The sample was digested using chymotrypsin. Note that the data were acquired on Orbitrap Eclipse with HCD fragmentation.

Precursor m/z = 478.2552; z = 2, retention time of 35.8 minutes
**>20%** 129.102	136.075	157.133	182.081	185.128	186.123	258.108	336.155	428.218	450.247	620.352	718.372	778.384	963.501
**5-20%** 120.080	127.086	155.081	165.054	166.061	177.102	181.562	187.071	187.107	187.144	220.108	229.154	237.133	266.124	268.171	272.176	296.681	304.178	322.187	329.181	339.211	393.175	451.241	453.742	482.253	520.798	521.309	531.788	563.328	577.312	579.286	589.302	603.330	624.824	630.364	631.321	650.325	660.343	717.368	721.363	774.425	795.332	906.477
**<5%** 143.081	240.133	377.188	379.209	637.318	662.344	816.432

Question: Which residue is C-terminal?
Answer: Tyrosine, Y.

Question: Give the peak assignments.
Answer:
m/z 182.081: y1+
m/z 336.155: y3+
m/z 393.175: y4+
m/z 185.128: b2+
m/z 322.187: b3+
m/z 450.247: b4+
m/z 563.328: b5+
m/z 620.352: b6+
m/z 774.425: b8+
m/z 304.178: b3-H2O+
m/z 603.330: b6-NH3+
m/z 157.133: a2+
m/z 379.209: internal-IHQ
m/z 136.075: immonium Y

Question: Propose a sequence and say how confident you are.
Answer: {"AIHQLGPGY": "confident"}

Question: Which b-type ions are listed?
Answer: b2, b3, b4, b5, b6 and b8.